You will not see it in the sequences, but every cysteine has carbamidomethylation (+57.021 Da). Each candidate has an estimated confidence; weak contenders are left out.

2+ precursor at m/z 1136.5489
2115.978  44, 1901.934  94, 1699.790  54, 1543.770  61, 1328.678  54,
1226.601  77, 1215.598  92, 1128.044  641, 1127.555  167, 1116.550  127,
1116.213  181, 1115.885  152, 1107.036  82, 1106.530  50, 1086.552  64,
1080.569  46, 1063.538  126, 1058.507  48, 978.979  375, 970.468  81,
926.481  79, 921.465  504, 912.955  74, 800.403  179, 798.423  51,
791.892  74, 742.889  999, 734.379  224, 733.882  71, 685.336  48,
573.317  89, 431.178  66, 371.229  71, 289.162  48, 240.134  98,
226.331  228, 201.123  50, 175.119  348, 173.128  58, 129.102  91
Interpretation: SIDDLEDQLYHQLEQNRR (0.90)
Modifications: none | Molecular formula: C95H150N30O35 | Theoretical neutral mass: 2271.0880 Da | Species: Rattus norvegicus | Observed mass: 2271.083 Da
Interpreted peaks: y1 at 175.119, y4 at 573.317, y8 at 1080.569, y11(2+) at 742.889, y12(2+) at 800.403, y14(2+) at 921.465, y15(2+) at 978.979, b2 at 201.123, b4 at 431.178, b14 at 1699.790, y5-17 at 685.336, y6-17 at 798.423, y7-17 at 926.481, y8-17 at 1063.538, y9-17 at 1226.601, y11-18(2+) at 733.882, y11-17(2+) at 734.379, y12-17(2+) at 791.892, y14-17(2+) at 912.955, y15-17(2+) at 970.468, a2 at 173.128, precursor-18(2+) at 1127.555, precursor-17(2+) at 1128.044

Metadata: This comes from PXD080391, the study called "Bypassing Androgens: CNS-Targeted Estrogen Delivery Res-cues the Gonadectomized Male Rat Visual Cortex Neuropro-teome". Source species: Rattus norvegicus. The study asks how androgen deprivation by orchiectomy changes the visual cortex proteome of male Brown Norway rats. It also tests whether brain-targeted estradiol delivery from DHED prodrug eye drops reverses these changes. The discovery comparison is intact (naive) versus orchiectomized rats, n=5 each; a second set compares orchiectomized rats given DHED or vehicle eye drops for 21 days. Sample conditions: strain: Brown Norway; material: visual cortex. Protein cleavage by trypsin. Instrument = Orbitrap Exploris 480.